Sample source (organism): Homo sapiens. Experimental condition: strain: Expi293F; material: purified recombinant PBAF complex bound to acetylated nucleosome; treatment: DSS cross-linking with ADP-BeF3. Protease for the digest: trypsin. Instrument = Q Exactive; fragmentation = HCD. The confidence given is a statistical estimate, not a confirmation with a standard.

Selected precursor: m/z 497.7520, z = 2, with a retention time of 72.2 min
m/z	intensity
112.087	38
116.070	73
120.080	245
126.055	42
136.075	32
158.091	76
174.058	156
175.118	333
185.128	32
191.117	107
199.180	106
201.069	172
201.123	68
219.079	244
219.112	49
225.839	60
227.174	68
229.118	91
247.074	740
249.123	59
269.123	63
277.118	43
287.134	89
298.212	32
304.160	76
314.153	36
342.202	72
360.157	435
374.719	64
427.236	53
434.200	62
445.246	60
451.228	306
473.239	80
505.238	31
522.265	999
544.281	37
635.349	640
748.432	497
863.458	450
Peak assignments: 112.087 [immonium R-NH3], 120.080 [immonium F], 158.091 [y1-NH3+], 175.118 [y1+], 185.128 [int. LA], 191.117 [int. AF-CO], 199.180 [int. LL-CO], 201.123 [int. DL-CO], 219.079 [a2+], 219.112 [int. AF], 227.174 [int. LL], 229.118 [int. DL], 247.074 [b2+], 249.123 [int. FE-CO], 277.118 [int. FE], 287.134 [y2-NH3+], 298.212 [int. LLA], 304.160 [y2+], 342.202 [int. DLL], 360.157 [b3+], 374.719 [y6++], 434.200 [y3-NH3+], 445.246 [a4+], 451.228 [y3+], 473.239 [b4+], 505.238 [y4-NH3+], 522.265 [y4+], 544.281 [b5+], 635.349 [y5+], 748.432 [y6+], 863.458 [y7+]
Ranking: {"MDLLAFER": "very strong, 99%"}
Mods: none
Monoisotopic mass: 993.4954 Da
Error: -5.9 ppm
Explained intensity: 90%
Bond coverage: 7 of 7
Cleavage: one end was not made by the enzyme